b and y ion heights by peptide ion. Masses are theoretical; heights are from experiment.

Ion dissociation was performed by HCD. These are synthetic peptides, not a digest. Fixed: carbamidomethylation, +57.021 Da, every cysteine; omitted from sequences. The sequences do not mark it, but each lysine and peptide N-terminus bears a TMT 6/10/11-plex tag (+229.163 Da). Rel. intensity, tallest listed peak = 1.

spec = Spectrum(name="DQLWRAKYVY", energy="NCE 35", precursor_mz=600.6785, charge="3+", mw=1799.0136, ions=[
    (182.081,0.18,"y1"),
    (281.150,0.11,"y2"),
    (345.197,0.88,"b1"),
    (464.764,0.27,"b5^2+"),
    (473.256,0.47,"b2"),
    (500.282,0.03,"b6^2+"),
    (514.808,0.05,"y6^2+"),
    (586.340,0.97,"b3"),
    (607.848,0.12,"y7^2+"),
    (664.390,0.11,"y8^2+"),
    (728.419,1.00,"y9^2+"),
    (772.419,0.12,"b4"),
    (801.471,0.18,"y4"),
    (872.508,0.23,"y5"),
    (999.557,0.05,"b6")
])

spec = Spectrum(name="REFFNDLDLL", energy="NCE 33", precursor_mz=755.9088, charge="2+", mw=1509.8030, ions=[
    (245.186,0.04,"y2"),
    (462.250,0.02,"b5^2+"),
    (515.314,0.01,"b2"),
    (519.764,0.36,"b6^2+"),
    (576.306,0.05,"b7^2+"),
    (633.819,1.00,"b8^2+"),
    (690.361,0.17,"b9^2+"),
    (1038.521,0.03,"b6"),
    (1151.605,0.01,"b7"),
    (1266.632,0.06,"b8")
])

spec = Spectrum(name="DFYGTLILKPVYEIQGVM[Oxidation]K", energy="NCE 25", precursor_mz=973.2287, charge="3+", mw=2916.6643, ions=[
    (345.197,0.05,"b1"),
    (376.276,0.11,"y1"),
    (523.311,0.05,"y2"),
    (679.401,0.11,"y4"),
    (755.458,1.00,"b9^2+"),
    (807.460,0.11,"y5"),
    (853.518,0.16,"b11^2+"),
    (883.518,0.11,"y11^2+"),
    (920.544,0.11,"y6"),
    (926.482,0.05,"b6"),
    (935.050,0.11,"b12^2+"),
    (940.060,0.11,"y12^2+"),
    (996.602,0.05,"y13^2+"),
    (999.571,0.21,"b13^2+"),
    (1039.566,0.05,"b7"),
    (1056.113,0.16,"b14^2+"),
    (1120.143,0.21,"b15^2+"),
    (1132.179,0.05,"y16^2+"),
    (1148.653,0.05,"b16^2+"),
    (1152.650,0.05,"b8"),
    (1198.188,0.11,"b17^2+"),
    (1212.650,0.05,"y8"),
    (1213.710,0.05,"y17^2+"),
    (1287.245,0.11,"y18^2+"),
    (1408.771,0.26,"y10")
])